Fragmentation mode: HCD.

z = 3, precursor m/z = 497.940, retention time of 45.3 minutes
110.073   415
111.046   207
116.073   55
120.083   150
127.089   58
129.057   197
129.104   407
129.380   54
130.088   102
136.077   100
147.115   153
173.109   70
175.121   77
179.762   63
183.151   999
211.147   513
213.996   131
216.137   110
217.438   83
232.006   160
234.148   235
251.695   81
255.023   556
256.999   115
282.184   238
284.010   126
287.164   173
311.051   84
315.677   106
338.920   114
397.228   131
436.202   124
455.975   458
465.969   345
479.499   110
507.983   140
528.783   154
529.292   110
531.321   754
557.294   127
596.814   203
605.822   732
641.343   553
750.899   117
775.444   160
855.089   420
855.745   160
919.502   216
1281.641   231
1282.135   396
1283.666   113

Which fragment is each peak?
183.151 (a2+); 531.321 (y5+); 605.822 (y12++); 641.343 (y13++); 211.147 (b2+); 110.073 (H immonium); 129.104 (y1-H2O+); 282.184 (b3+); 234.148 (y2+); 919.502 (y9+); 596.814 (y12-H2O++); 287.164 (b6++); 775.444 (y7+); 528.783 (y10++); 147.115 (y1+); 120.083 (F immonium); 557.294 (y11++); 436.202 (PGHGS internal); 216.137 (y2-H2O+); 315.677 (b7++); 130.088 (y1-NH3+)

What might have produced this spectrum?
PLAPGHGSPFPSLSK
Estimated confidence: firm, 99%

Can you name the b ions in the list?
b2, b3, b6 and b7.

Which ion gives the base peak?
Peak at m/z 183.151, assigned a2+: the first 2 residues (PL), charge 1+, minus CO.

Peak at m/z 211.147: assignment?
m/z 211.147 is identified as b2+, representing the first 2 residues (PL), charge 1+.

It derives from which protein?
Transcription factor EB (TFEB, P19484), residues 416 to 430.